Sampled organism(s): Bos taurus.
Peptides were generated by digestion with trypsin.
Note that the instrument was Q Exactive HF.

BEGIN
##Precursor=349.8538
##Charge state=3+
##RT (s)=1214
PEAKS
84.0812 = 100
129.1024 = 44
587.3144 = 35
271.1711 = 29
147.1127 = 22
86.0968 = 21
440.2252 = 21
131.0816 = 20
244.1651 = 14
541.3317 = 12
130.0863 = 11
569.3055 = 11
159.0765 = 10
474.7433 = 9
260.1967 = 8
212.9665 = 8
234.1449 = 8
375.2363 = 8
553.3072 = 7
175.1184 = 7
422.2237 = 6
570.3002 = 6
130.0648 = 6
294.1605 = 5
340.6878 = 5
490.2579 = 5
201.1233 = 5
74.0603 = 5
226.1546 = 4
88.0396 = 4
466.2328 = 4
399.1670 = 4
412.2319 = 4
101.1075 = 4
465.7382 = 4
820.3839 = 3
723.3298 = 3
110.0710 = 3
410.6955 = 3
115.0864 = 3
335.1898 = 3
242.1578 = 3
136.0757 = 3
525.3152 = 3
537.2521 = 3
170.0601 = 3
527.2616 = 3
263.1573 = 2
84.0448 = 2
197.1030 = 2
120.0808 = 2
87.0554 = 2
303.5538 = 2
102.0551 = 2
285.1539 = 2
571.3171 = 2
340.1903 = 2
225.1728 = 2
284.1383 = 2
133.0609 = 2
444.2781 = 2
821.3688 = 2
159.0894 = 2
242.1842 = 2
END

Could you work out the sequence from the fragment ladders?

Precursor m/z = 349.8538, charge = 3+, neutral mass = 1046.540 Da.

y ladder, starting at 19.018 for water plus a proton, read from the C-terminus:
y1 147.1127: +128.0949 = K
y2 234.1449: +87.0322 = S
y3 335.1898: +101.0449 = T
y4 422.2237: +87.0339 = S
y5 537.2521: +115.0284 = D
y6 723.3298: +186.0777 = W
y7 820.3839: +97.0541 = P
MH+ exceeds the last y ion by 227.16, corresponding to a gap (could be K + V, in either order)

Sequence with mass gaps: [227.16]PWDSTSK.

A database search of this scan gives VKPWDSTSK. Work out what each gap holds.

VK accounts for the 227.16 gap (calc. 227.163).
Peptide mass: 1046.540 Da (calculated).

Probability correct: 0.99
Interpreted peaks: Imm-K-NH3 84.0812, y1-H2O 129.1024, y1 147.1127, y1-NH3 130.0863, y8^2 474.7433, y2 234.1449, y4 422.2237, y1^2 74.0603, Imm-D 88.0396, y8-NH3^2 466.2328, Imm-K 101.1075, y8-H2O^2 465.7382, y7 820.3839, y6 723.3298, y7^2 410.6955, y3 335.1898, y5 537.2521, Imm-W 159.0894